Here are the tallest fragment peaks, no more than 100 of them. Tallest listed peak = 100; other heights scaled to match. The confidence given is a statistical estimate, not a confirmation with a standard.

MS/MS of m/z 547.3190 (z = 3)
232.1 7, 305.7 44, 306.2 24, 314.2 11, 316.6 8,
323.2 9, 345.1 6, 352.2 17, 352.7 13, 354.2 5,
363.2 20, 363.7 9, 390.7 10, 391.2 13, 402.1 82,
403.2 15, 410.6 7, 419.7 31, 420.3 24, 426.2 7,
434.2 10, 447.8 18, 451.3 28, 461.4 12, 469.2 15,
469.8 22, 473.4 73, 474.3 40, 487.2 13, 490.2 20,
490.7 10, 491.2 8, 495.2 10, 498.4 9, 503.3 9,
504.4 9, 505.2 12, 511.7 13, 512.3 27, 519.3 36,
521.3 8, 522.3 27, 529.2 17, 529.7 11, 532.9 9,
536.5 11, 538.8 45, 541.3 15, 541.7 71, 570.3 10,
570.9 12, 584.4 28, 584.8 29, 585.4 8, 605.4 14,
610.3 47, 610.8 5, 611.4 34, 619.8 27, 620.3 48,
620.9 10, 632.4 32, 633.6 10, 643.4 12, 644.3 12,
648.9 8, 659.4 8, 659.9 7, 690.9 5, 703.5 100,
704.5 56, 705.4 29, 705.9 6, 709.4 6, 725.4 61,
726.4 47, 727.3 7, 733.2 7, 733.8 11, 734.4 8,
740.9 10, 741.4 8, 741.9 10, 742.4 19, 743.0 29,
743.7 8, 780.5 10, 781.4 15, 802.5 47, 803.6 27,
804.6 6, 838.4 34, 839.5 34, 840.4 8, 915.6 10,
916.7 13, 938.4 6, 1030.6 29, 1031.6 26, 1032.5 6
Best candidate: (tmtpro)-DVLAVLDHAGIGR (confident, 99%)
Mods: a TMTpro tag on the N-terminus; Monoisotopic mass: 1638.9378 Da; Explained intensity: 38%; From protein: Beta-ketoadipate enol-lactone hydrolase (KY5_5085, A0A291QF68); Residues: 76-88; Residues whose order the peaks leave open: D1-V2, G12-R13
Labelled peaks: 703.5 = b(4); 473.4 = y(5); 725.4 = y(7); 704.5 = b(4) iso1; 620.3 = b(9)^2; 802.5 = b(5); 610.3 = y(6); 305.7 = y(6)^2; 519.3 = b(2); 838.4 = y(8); 632.4 = b(3); 419.7 = y(8)^2; 1030.6 = b(7); 584.4 = b(8)^2; 803.6 = b(5) iso1; 469.8 = y(9)^2; 363.2 = y(7)^2; 915.6 = b(6); 648.9 = b(10)^2; 232.1 = y(2); 345.1 = y(3); 354.2 = y(7)-H2O^2

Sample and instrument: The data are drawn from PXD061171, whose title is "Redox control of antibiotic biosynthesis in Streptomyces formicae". Biological source: Streptomyces formicae. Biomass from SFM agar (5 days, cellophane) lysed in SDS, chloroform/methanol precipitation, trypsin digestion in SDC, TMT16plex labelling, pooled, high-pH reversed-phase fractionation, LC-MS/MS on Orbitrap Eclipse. Recorded for this sample: material: whole-cell biomass; medium: SFM agar; time: 5 days growth. The digestion used trypsin. Note that the data were acquired on Orbitrap Eclipse with CID fragmentation. Fragments were measured at unit resolution, so match them within 0.5 m/z.